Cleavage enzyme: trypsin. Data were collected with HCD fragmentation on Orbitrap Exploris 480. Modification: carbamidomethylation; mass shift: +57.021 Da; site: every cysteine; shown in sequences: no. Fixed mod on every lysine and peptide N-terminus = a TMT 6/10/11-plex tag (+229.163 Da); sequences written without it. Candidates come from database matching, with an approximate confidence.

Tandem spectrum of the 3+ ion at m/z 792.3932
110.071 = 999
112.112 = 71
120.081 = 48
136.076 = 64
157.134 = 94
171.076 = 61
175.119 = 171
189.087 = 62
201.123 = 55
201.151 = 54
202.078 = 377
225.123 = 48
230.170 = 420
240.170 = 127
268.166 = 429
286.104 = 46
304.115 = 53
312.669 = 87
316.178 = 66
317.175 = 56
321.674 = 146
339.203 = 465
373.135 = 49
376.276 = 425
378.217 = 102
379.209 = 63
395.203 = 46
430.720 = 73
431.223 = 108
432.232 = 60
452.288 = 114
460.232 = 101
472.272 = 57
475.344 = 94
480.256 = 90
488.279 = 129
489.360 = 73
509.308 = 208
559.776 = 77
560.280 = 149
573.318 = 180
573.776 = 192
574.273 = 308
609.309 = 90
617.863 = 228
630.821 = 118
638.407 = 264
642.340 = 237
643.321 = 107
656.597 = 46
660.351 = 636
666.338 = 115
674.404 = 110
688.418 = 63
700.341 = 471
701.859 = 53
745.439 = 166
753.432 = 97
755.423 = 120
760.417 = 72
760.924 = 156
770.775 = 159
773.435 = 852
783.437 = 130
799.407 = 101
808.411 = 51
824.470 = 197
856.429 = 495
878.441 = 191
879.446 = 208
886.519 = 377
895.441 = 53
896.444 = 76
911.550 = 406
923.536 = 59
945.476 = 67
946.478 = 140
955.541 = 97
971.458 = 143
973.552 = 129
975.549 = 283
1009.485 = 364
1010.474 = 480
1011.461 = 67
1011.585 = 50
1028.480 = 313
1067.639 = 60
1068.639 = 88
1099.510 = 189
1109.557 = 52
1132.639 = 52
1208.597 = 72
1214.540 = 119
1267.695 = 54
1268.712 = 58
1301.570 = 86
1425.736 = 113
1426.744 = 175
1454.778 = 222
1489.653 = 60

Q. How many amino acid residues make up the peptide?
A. Its length is 21 residues.

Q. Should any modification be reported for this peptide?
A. Yes; deamidation on N13.

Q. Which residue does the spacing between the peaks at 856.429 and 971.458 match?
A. gap=115.029; residue=asparagine (N) with deamidation; residue mass=115.027

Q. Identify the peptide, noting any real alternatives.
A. NQTSIISTSDAGN(deam)GVGYTGFR
ID confidence: 99%

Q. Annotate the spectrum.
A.
- y1, 175.119
- y3, 379.209
- y4, 480.256
- y5, 643.321
- y6, 700.341
- y7, 799.407
- y8, 856.429
- y9, 971.458
- y10, 1028.480
- y11, 1099.510
- y12, 1214.540
- y13, 1301.570
- y15, 1489.653
- b2, 472.272
- b3, 573.318
- b4, 660.351
- b5, 773.435
- b6, 886.519
- b7, 973.552
- y10-H2O, 1010.474
- y10-NH3, 1011.461
- b4-H2O, 642.340
- b5-H2O, 755.423
- b7-H2O, 955.541
- a5, 745.439
- int(TSD-H2O), 286.104
- int(TSD), 304.115
- imm. F, 120.081
- imm. Y, 136.076
- whole tag, 230.170

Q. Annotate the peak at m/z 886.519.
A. The peak at m/z 886.519 is assigned to b6, which represents the first 6 residues (NQTSII), charge 1+.

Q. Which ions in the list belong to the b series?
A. b2, b3, b4, b5, b6 and b7.